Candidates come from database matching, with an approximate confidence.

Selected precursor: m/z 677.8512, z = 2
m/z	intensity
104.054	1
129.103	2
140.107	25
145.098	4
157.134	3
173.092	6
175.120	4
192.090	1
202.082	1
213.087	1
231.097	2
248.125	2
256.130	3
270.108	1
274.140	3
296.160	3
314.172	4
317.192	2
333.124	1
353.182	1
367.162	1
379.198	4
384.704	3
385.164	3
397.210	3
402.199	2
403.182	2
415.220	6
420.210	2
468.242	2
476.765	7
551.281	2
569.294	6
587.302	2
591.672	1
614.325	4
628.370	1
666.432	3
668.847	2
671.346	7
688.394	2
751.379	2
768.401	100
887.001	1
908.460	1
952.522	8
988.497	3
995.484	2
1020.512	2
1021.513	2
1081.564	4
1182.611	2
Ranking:
#1 TATEK(+56.03)PGPAEAAR - 90%
PTMs: propionylation on K5 | Theoretical neutral mass: 1353.6888 Da | Share of listed intensity explained: 73% | Bond coverage: 8 of 12 | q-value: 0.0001 | Protein match: NADPH:adrenodoxin oxidoreductase, mitochondrial (FDXR, P22570) | Measured neutral mass: 1353.688 Da | Stretches of unproven order: T1-A2, P8-E10
Marked peaks: 175.120 (y(1)); 317.192 (y(3)); 614.325 (y(6)); 671.346 (y(7)); 768.401 (y(8)); 384.704 (y(8)++); 952.522 (y(9)); 476.765 (y(9)++); 1081.564 (y(10)); 1182.611 (y(11)); 173.092 (b(2)); 274.140 (b(3)); 403.182 (b(4)); 587.302 (b(5)); 751.379 (y(8)-NH3); 256.130 (b(3)-H2O); 569.294 (b(5)-H2O); 145.098 (a(2)); 668.847 (parent-H2O++); 213.087 (int TE-H2O); 231.097 (int TE); 296.160 (int EK(+56.03)-H2O); 314.172 (int EK(+56.03)); 397.210 (int TEK(+56.03)-H2O); 415.220 (int TEK(+56.03)); 468.242 (int EK(+56.03)PG)

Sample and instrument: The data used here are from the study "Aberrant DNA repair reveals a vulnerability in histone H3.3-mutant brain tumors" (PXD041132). Biological source: Homo sapiens. Sample details: strain: U2OS; material: cells (histone gel bands from total extract). Proteolytic enzyme: trypsin. The fragmentation method was HCD, and the measurements were made on Q Exactive HF.